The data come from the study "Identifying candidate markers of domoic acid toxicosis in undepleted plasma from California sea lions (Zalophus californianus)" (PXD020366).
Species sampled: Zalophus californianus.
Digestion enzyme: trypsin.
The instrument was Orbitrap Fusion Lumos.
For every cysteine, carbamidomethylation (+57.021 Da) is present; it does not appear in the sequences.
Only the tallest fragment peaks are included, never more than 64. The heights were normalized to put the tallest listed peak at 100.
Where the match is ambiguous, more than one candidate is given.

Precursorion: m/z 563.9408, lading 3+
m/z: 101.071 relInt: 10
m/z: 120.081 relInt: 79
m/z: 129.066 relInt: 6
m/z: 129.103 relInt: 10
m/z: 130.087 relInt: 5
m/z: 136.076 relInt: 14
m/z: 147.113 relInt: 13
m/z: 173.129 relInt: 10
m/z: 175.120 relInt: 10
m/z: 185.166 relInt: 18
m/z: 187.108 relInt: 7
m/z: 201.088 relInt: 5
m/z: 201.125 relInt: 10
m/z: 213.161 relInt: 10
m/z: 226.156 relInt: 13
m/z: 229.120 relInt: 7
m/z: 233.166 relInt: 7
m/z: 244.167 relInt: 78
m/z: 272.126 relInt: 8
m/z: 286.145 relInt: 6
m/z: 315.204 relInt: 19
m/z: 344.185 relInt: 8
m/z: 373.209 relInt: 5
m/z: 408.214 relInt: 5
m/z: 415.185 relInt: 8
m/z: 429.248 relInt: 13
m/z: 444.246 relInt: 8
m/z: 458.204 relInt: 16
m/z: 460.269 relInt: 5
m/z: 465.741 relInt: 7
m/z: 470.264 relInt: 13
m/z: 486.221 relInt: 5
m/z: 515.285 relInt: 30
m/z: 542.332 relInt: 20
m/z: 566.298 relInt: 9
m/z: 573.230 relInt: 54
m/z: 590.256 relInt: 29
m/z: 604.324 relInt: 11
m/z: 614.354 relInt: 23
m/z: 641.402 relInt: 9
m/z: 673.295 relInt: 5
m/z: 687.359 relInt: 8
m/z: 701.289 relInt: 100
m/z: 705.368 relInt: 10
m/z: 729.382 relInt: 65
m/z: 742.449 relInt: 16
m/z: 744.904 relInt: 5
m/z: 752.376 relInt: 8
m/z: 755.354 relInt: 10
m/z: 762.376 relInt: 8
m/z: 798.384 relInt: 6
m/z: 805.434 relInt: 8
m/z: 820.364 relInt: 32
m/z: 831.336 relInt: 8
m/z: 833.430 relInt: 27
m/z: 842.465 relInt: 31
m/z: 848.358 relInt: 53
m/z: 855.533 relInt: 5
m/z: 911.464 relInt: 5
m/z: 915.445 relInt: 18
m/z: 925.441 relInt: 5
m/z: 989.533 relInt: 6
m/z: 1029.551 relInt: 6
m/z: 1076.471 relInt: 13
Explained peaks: 147.113 y1 | 244.167 y2 | 315.204 y3 | 444.246 y4 | 515.285 y5 | 614.354 y6 | 729.382 y7 | 842.465 y8 | 989.533 y9 | 458.204 b4 | 573.230 b5 | 701.289 b6 | 848.358 b7 | 1076.471 b9 | 129.103 y1-H2O | 130.087 y1-NH3 | 226.156 y2-H2O | 831.336 b7-NH3 | 673.295 a6 | 820.364 a7 | 201.088 int AE | 201.125 int LD-CO | 229.120 int LD | 272.126 int AEA | 415.185 int DVAE | 101.071 Imm-Q | 120.081 Imm-F
Proposed peptide: REGDDQFLDVAEAPK
Conf.: 99%
PTMs: none
Calculated mass: 1688.8006 Da
Error: -0.0 ppm
Matched intensity: 66%
Backbone bonds with an ion: 11 of 14
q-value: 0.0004
Protein match: Alpha-1B-glycoprotein (A1BG, A0A6P9F6J9)
Taxon: Zalophus californianus
Precursor neutral mass: 1688.801 Da
Residues the ladder does not order: R1-D4